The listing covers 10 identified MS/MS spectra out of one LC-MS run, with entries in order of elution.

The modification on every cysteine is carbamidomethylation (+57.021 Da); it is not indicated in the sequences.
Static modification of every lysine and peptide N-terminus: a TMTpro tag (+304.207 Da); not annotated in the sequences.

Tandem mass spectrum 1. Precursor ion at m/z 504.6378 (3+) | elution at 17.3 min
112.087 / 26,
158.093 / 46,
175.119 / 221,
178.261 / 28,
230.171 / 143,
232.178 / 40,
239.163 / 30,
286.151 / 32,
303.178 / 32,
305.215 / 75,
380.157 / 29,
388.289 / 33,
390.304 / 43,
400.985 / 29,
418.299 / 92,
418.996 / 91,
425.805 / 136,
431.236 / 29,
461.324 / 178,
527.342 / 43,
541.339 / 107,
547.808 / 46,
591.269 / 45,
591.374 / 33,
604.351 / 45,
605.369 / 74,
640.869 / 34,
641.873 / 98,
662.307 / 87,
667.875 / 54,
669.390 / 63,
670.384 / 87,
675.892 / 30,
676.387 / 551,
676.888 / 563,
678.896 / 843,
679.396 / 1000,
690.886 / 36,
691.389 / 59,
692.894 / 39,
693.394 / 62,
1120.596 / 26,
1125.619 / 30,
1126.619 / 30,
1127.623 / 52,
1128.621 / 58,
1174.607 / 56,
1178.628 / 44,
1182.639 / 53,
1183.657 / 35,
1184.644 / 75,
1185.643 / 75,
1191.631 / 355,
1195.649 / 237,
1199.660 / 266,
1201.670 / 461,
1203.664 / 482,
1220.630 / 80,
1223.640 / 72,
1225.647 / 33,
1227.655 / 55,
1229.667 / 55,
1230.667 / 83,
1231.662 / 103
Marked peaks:
| m/z | ion |
|---|---|
| 112.087 | immonium R-NH3 |
| 158.093 | y1-NH3+ |
| 175.119 | y1+ |
| 286.151 | y2-NH3+ |
| 303.178 | y2+ |
| 305.215 | cleaved tag |
| 390.304 | a1+ |
| 418.299 | b1+ |
| 425.805 | b2++ |
| 431.236 | y3+ |
| 461.324 | b3++ |
| 541.339 | b4++ |
| 547.808 | y6++ |
| 591.269 | y4+ |
| 605.369 | b5++ |
| 662.307 | y5+ |
Sequences that fit: {"LKACQQR": 0.99}
Mods: only the fixed ones | Theoretical neutral mass: 1510.8899 Da | Cleavages seen: 6 of 6

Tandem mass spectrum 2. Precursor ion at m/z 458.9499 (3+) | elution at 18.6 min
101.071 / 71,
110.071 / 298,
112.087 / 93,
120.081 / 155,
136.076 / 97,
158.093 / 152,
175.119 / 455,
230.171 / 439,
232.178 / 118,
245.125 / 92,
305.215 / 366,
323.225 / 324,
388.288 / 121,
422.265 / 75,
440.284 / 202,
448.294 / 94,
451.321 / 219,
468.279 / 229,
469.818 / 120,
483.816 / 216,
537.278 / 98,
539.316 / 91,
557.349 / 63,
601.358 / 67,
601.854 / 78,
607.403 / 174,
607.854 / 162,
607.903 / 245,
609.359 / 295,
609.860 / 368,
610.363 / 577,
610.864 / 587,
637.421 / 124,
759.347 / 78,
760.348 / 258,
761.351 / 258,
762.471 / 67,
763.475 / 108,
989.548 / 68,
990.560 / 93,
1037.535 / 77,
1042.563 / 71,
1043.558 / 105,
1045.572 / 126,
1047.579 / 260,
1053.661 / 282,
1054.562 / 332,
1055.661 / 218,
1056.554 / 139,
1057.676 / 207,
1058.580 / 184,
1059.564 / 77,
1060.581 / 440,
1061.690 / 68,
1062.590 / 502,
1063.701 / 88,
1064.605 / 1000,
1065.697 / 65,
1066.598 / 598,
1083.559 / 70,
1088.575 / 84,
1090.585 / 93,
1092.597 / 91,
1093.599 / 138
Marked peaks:
| m/z | ion |
|---|---|
| 112.087 | immonium R-NH3 |
| 120.081 | immonium F |
| 158.093 | y1-NH3+ |
| 175.119 | y1+ |
| 245.125 | y2-NH3+ |
| 305.215 | cleaved tag |
| 448.294 | b3++ |
| 483.816 | b4++ |
| 537.278 | y5+ |
| 557.349 | b5++ |
Sequences that fit: {"TKGAFSR": 0.90}
Mods: only the fixed ones | Theoretical neutral mass: 1373.8276 Da | Cleavages seen: 5 of 6

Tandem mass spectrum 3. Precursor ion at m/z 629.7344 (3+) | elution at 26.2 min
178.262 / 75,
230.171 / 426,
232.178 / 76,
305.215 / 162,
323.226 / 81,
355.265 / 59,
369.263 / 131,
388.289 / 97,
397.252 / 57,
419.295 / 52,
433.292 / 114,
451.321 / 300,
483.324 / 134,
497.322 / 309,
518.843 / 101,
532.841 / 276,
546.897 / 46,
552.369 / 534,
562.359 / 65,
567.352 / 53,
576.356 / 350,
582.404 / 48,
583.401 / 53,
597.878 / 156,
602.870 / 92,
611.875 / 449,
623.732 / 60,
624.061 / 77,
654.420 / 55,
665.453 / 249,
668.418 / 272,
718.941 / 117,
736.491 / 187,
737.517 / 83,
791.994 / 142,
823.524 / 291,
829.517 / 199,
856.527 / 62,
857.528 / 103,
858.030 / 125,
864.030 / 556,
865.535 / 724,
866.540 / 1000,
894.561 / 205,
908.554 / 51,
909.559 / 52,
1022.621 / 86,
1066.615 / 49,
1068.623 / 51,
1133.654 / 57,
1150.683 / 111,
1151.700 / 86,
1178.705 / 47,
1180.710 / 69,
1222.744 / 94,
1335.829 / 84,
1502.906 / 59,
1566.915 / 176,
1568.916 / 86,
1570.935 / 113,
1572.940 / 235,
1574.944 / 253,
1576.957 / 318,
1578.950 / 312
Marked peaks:
| m/z | ion |
|---|---|
| 305.215 | cleaved tag |
| 369.263 | b1++ |
| 433.292 | b2++ |
| 451.321 | y1+ |
| 497.322 | b3++ |
| 532.841 | b4++ |
| 552.369 | y2+ |
| 567.352 | b5-H2O++ |
| 576.356 | b5++ |
| 602.870 | b6-H2O++ |
| 611.875 | b6++ |
| 623.732 | p-H2O+++ |
| 624.061 | p-NH3+++ |
| 665.453 | y3+ |
| 668.418 | b7++ |
| 718.941 | b8++ |
| 736.491 | y4+ |
| 737.517 | b1+ |
| 823.524 | y5+ |
| 894.561 | y6+ |
| 1022.621 | y7+ |
| 1133.654 | y8-NH3+ |
| 1150.683 | y8+ |
| 1151.700 | b5+ |
| 1222.744 | b6+ |
| 1335.829 | b7+ |
Sequences that fit: {"KQQASAITK": 0.99}
Mods: only the fixed ones | Theoretical neutral mass: 1886.1771 Da | Cleavages seen: 8 of 8

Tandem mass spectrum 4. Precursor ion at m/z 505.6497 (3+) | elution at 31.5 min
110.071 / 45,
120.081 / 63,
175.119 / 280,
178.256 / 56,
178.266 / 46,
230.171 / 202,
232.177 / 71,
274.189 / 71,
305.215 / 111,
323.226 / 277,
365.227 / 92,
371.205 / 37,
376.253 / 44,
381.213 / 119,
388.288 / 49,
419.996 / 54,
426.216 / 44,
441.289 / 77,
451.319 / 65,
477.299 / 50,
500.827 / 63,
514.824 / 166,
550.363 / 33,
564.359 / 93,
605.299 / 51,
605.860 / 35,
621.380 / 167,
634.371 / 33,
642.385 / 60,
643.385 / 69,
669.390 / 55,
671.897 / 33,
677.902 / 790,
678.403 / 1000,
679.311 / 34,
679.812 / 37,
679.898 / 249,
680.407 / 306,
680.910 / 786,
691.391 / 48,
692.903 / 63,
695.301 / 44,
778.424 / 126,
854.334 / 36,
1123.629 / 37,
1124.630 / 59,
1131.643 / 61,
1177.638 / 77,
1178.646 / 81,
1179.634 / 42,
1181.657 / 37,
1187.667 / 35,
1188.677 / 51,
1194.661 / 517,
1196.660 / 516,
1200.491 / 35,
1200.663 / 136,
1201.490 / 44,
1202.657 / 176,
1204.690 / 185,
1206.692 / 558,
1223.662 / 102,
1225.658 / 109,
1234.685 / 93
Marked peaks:
| m/z | ion |
|---|---|
| 120.081 | immonium F |
| 175.119 | y1+ |
| 274.189 | y2+ |
| 305.215 | cleaved tag |
| 371.205 | y3-NH3+ |
| 441.289 | b3++ |
| 514.824 | b4++ |
| 564.359 | b5++ |
| 621.380 | b6++ |
| 634.371 | y5+ |
| 691.391 | y6+ |
| 778.424 | y7+ |
Sequences that fit: {"KSGFVNVR": 0.90}
Mods: only the fixed ones | Theoretical neutral mass: 1513.9226 Da | Cleavages seen: 7 of 7

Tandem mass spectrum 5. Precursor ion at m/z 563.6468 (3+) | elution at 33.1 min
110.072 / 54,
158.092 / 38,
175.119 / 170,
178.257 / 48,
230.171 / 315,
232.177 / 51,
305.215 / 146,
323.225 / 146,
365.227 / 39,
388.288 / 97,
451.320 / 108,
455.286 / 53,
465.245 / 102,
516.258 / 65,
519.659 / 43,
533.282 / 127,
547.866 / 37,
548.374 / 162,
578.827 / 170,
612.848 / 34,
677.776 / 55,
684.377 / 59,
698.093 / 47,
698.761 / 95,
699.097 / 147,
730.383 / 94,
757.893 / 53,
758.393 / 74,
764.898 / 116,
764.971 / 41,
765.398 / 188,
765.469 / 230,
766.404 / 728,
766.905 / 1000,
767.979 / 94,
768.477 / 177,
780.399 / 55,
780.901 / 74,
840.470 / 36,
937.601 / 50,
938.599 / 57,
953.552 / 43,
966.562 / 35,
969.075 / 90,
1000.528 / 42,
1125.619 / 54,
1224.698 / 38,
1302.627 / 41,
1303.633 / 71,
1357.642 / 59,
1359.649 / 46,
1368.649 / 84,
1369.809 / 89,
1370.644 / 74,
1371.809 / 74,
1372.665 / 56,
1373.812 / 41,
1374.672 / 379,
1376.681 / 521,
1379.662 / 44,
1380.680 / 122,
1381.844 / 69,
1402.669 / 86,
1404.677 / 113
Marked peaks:
| m/z | ion |
|---|---|
| 158.092 | y1-NH3+ |
| 175.119 | y1+ |
| 305.215 | cleaved tag |
| 465.245 | b1+ |
| 516.258 | y4-NH3+ |
| 533.282 | y4+ |
| 578.827 | b4++ |
| 612.848 | y7++ |
| 684.377 | b6++ |
| 1125.619 | y6+ |
| 1224.698 | y7+ |
Sequences that fit: {"CVCKPNFR": 0.90}
Mods: only the fixed ones | Theoretical neutral mass: 1687.9147 Da | Cleavages seen: 5 of 7

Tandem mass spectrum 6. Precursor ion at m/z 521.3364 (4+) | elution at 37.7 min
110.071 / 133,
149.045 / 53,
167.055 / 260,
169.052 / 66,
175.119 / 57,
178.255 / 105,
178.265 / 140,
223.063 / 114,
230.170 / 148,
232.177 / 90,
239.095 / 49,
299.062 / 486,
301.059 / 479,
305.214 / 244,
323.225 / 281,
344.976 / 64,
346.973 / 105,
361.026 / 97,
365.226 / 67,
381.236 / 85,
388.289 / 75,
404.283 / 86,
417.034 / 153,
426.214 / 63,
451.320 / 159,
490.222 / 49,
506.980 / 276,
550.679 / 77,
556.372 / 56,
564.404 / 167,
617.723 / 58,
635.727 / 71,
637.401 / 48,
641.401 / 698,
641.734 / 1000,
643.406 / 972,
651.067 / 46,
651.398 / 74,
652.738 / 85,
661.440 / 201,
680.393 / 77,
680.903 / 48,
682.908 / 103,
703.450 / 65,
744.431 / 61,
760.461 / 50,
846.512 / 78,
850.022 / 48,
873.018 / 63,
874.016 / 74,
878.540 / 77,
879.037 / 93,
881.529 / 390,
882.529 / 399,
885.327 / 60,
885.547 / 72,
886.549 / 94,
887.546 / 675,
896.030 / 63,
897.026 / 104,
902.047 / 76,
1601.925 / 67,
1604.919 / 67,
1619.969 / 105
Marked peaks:
| m/z | ion |
|---|---|
| 305.214 | cleaved tag |
| 381.236 | b4++ |
| 404.283 | b1+ |
| 451.320 | y1+ |
| 506.980 | b8+++ |
| 556.372 | y4++ |
| 564.404 | y2+ |
| 661.440 | y6++ |
| 744.431 | b4-NH3+ |
Sequences that fit: {"VNSRPIKDLK": 0.90}
Mods: only the fixed ones | Theoretical neutral mass: 2081.3142 Da | Cleavages seen: 5 of 9

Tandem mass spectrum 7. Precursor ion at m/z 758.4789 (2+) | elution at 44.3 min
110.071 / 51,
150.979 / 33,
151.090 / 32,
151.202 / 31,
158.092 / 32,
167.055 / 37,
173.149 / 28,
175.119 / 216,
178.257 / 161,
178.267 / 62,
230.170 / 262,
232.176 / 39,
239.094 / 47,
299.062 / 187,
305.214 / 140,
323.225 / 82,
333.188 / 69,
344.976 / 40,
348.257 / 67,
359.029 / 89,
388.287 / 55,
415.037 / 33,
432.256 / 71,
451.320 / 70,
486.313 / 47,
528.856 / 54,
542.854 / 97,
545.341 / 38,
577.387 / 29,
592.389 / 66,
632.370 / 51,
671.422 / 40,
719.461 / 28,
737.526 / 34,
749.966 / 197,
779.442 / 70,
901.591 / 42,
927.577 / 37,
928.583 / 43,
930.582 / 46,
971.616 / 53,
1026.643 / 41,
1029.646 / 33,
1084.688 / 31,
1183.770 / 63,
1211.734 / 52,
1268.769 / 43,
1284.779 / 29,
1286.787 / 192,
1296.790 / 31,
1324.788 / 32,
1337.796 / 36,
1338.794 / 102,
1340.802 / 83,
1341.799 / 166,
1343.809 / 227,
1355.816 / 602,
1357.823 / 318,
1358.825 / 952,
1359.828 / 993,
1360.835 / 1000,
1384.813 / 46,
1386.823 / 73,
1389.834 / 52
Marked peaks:
| m/z | ion |
|---|---|
| 158.092 | y1-NH3+ |
| 175.119 | y1+ |
| 305.214 | cleaved tag |
| 333.188 | y3+ |
| 432.256 | y4+ |
| 542.854 | b4++ |
| 545.341 | y5+ |
| 592.389 | b5++ |
| 632.370 | y6+ |
| 671.422 | b7++ |
| 749.966 | p-NH3++ |
| 779.442 | y7+ |
| 971.616 | b3+ |
| 1183.770 | b5+ |
Sequences that fit: {"KFSIVGTR": 0.90}
Mods: only the fixed ones | Theoretical neutral mass: 1514.9430 Da | Cleavages seen: 6 of 7

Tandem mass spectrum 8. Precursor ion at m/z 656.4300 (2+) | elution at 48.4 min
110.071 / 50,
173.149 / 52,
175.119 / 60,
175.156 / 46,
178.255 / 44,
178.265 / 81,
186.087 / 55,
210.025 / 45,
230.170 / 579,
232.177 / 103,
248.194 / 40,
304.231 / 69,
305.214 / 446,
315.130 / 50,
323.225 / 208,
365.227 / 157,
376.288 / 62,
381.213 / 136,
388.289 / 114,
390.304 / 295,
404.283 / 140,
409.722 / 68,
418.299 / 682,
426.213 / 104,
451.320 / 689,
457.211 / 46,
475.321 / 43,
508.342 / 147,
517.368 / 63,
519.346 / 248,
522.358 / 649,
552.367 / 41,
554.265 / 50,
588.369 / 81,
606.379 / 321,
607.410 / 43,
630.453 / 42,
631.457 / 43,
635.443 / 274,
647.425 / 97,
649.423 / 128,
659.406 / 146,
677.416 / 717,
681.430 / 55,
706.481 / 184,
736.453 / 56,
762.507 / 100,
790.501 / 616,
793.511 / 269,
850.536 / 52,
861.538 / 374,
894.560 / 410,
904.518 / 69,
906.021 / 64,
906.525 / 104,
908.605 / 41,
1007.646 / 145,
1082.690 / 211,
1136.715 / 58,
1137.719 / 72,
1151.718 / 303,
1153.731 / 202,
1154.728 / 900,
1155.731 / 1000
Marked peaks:
| m/z | ion |
|---|---|
| 305.214 | cleaved tag |
| 390.304 | a1+ |
| 418.299 | b1+ |
| 451.320 | y1+ |
| 519.346 | b2+ |
| 522.358 | y2+ |
| 588.369 | b3-H2O+ |
| 606.379 | b3+ |
| 635.443 | y3+ |
| 647.425 | p-H2O++ |
| 649.423 | a4+ |
| 659.406 | b4-H2O+ |
| 677.416 | b4+ |
| 706.481 | y4+ |
| 762.507 | a5+ |
| 790.501 | b5+ |
| 793.511 | y5+ |
| 861.538 | b6+ |
| 894.560 | y6+ |
Sequences that fit: {"LTSAIAK": 0.95}
Mods: only the fixed ones | Theoretical neutral mass: 1310.8419 Da | Cleavages seen: 6 of 6

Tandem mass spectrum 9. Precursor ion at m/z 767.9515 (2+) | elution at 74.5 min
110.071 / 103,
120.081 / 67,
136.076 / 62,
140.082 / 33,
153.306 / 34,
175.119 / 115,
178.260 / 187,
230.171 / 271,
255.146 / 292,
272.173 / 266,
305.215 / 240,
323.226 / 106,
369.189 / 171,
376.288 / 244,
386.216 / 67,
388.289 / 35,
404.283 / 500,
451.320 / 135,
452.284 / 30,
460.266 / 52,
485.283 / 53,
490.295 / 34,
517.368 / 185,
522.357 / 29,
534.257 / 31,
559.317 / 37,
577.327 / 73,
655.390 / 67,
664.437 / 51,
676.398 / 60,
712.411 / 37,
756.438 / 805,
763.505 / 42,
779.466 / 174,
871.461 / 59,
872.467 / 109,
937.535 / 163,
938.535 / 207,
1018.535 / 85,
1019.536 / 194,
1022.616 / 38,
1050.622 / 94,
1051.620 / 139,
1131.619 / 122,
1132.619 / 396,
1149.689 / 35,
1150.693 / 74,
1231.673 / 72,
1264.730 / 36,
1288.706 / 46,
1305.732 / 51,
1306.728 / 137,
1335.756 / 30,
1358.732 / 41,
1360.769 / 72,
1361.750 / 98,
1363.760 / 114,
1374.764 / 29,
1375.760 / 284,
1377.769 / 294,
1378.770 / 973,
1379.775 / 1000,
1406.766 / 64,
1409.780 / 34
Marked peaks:
| m/z | ion |
|---|---|
| 120.081 | immonium F |
| 175.119 | y1+ |
| 255.146 | y2-NH3+ |
| 272.173 | y2+ |
| 305.215 | cleaved tag |
| 369.189 | y3-NH3+ |
| 376.288 | a1+ |
| 386.216 | y3+ |
| 404.283 | b1+ |
| 485.283 | y4+ |
| 517.368 | b2+ |
| 655.390 | y6+ |
| 664.437 | b3+ |
| 756.438 | y7+ |
| 779.466 | b4+ |
| 871.461 | y8+ |
| 937.535 | b6+ |
| 1018.535 | y9+ |
| 1022.616 | a7+ |
| 1050.622 | b7+ |
| 1131.619 | y10+ |
| 1149.689 | b8+ |
Sequences that fit: {"VLFDTGLVNPR": 0.99}
Mods: only the fixed ones | Theoretical neutral mass: 1533.8840 Da | Cleavages seen: 10 of 10

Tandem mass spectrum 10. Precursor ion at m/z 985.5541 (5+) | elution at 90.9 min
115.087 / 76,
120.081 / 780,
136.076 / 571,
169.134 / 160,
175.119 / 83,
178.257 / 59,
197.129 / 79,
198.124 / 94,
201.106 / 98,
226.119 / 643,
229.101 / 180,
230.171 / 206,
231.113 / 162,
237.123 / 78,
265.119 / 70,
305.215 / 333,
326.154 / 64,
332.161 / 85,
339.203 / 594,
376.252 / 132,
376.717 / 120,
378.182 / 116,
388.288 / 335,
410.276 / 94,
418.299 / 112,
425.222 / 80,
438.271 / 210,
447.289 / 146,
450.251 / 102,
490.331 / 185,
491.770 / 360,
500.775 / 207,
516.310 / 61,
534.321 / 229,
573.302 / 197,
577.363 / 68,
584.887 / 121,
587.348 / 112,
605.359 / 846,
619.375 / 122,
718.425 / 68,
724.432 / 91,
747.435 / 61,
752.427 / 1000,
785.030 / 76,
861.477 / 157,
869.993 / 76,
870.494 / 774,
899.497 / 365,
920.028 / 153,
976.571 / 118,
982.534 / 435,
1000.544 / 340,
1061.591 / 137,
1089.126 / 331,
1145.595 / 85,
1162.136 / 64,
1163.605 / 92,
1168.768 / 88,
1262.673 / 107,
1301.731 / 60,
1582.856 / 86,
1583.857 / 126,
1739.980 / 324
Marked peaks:
| m/z | ion |
|---|---|
| 120.081 | immonium F |
| 136.076 | immonium Y |
| 169.134 | PV-CO internal |
| 175.119 | y1+ |
| 197.129 | PV internal |
| 198.124 | PQ-CO internal |
| 201.106 | PM-CO internal |
| 226.119 | PQ internal |
| 229.101 | PM internal |
| 237.123 | TY-CO internal |
| 265.119 | TY internal |
| 305.215 | cleaved tag |
| 326.154 | PMP internal |
| 339.203 | PQL internal |
| 376.252 | b1+ |
| 425.222 | PMPV internal |
| 438.271 | VPQL internal |
| 447.289 | b2+ |
| 490.331 | GK internal |
| 516.310 | b3-H2O+ |
| 534.321 | b3+ |
| 577.363 | a4+ |
| 584.887 | y4++ |
| 587.348 | b4-H2O+ |
| 605.359 | b4+ |
| 619.375 | EGK internal |
| 718.425 | GKPM internal |
| 724.432 | a5+ |
| 747.435 | QEGK internal |
| 752.427 | b5+ |
| 870.494 | y9++ |
| 899.497 | b6+ |
| 920.028 | y10++ |
| 976.571 | y11++ |
| 982.534 | b7-H2O+ |
| 1000.544 | b7+ |
| 1089.126 | y13++ |
| 1145.595 | b8-H2O+ |
| 1162.136 | b16++ |
| 1163.605 | b8+ |
| 1168.768 | y4+ |
| 1262.673 | b9+ |
| 1739.980 | y9+ |
Sequences that fit: {"AASAFFTYVSLNQEGKPMPVPQLVPETEDEKKR": 0.90}
Mods: only the fixed ones | Theoretical neutral mass: 4922.6998 Da | Cleavages seen: 16 of 32

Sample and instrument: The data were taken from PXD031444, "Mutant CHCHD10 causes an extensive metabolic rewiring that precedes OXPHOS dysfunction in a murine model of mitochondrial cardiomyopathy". Derived from Mus musculus. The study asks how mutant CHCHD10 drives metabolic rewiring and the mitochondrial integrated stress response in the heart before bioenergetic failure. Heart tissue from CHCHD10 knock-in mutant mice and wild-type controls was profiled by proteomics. Experimental condition: material: heart. Proteins were subjected to digestion with trypsin. MS instrument: Orbitrap Fusion Lumos | fragmentation: HCD.